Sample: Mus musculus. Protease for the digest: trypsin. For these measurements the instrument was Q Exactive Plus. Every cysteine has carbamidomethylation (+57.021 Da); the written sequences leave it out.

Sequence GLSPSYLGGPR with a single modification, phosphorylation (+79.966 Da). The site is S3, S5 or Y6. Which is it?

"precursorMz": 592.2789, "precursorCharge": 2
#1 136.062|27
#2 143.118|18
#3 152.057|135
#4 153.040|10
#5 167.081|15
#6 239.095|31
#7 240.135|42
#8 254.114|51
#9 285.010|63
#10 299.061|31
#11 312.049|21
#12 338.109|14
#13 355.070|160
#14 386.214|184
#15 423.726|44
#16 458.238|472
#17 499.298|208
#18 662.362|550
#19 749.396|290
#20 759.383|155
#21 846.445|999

S3, not S5, is consistent with y8²⁺ at 423.726, y7 at 749.396 and y8 at 846.445. y6 at 662.362, y7 at 749.396 and y8 at 846.445: consistent with S3, not with Y6. Modification site S3, peptide GLS[Phospho]PSYLGGPR.

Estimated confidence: 99%
Peaks accounted for:
| m/z | ion |
|---|---|
| 386.21 | y4 |
| 499.30 | y5 |
| 662.36 | y6 |
| 749.40 | y7 |
| 846.45 | y8 |
| 423.73 | y8²⁺ |
| 338.11 | b3 |
| 458.24 | y9-H3PO4²⁺ |
| 240.14 | b3-H3PO4 |
| 143.12 | a2 |